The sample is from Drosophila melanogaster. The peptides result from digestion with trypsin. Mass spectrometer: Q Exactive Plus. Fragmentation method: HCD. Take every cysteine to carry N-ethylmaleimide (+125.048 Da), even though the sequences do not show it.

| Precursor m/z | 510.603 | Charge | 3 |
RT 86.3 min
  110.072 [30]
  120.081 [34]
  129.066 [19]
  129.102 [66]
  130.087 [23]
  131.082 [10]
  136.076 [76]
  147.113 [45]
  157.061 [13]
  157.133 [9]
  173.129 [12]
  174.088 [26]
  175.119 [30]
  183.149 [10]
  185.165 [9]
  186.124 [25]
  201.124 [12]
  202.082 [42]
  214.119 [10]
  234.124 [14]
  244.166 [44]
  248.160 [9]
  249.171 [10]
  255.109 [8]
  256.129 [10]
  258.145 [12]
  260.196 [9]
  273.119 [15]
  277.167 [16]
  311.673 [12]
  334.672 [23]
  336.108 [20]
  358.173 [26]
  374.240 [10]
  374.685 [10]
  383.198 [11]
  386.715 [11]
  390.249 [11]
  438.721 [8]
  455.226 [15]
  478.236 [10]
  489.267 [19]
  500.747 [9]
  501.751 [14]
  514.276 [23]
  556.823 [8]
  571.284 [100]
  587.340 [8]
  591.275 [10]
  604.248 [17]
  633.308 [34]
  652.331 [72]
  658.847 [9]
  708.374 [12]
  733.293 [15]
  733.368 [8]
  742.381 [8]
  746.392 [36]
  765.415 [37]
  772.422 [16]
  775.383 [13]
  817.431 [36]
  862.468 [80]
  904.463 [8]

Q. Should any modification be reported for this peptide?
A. None to report.

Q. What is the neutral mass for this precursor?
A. From (m/z − 1.00728) × 3 we get 1528.787 Da.

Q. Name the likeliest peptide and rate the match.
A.
1. NVKGDGPPIYDNIK - high, 99%

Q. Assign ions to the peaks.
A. 571.28 b6, 862.47 y7, 136.08 immonium Y, 652.33 y5, 129.10 y1-18, 147.11 y1, 765.42 y6, 358.17 internal-KGDG, 186.12 a2, 334.67 b7^2, 130.09 y1-17, 489.27 y4, 708.37 y13^2, 383.20 b8^2, 214.12 b2, 374.24 y3, 374.69 b8-17^2, 658.85 y12^2, 260.20 y2

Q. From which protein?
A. Frazzled (fra, Q94538), residues 982 to 995; the same sequence is also encoded elsewhere (other genes: 1).

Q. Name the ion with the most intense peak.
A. What appears at m/z 571.284 is b6, namely the first 6 residues (NVKGDG), charge 1+.